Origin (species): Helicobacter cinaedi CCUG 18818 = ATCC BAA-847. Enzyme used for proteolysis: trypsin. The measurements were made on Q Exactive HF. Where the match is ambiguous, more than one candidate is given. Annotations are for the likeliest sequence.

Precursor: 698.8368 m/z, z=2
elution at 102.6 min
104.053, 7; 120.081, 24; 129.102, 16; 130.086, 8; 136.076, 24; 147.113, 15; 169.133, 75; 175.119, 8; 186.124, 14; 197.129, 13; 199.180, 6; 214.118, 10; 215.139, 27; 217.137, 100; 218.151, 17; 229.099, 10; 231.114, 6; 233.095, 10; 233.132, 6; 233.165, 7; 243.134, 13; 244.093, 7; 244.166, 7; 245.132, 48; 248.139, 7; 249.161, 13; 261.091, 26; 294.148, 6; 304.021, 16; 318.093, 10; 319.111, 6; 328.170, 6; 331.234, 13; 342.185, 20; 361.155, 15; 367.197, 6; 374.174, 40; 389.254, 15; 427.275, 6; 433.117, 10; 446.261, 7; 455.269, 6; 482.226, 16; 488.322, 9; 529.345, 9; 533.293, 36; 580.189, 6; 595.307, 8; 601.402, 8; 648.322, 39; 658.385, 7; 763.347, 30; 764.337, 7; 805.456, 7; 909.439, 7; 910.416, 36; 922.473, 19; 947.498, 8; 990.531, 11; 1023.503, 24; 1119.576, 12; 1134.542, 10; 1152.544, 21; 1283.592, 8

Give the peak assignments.
147.113: y1 +K
218.151: y2 +A
331.234: y3 +I
446.261: y4 +D
533.293: y5 +S
648.322: y6 +N[Deamidated]
763.347: y7 +D
910.416: y8 +F
1023.503: y9 +L
1152.544: y10 +E
1283.592: y11 +M
245.132: b2 +IM
374.174: b3 +E
129.102: y1-H2O
130.086: y1-NH3
1134.542: y10-H2O
217.137: a2
215.139: int EL-CO
233.095: int ME-CO
243.134: int EL
261.091: int ME
318.093: int DN[Deamidated]S
433.117: int DN[Deamidated]SD
104.053: Imm-M
120.081: Imm-F

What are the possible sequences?
1. IMELFDN[Deamidated]SDIAK (firm)

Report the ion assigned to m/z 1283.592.
The annotation at m/z 1283.592 is y11, which stands for the last 11 residues (MELFDNSDIAK), charge 1+.

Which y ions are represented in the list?
y1, y2, y3, y4, y5, y6, y7, y8, y9, y10 and y11.

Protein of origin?
Biotin carboxyl carrier protein of acetyl-CoA carboxylase (HCBAA847_1763, A0AAI8QHQ4), residues 9 to 20; number of other genes with the same peptide: 1.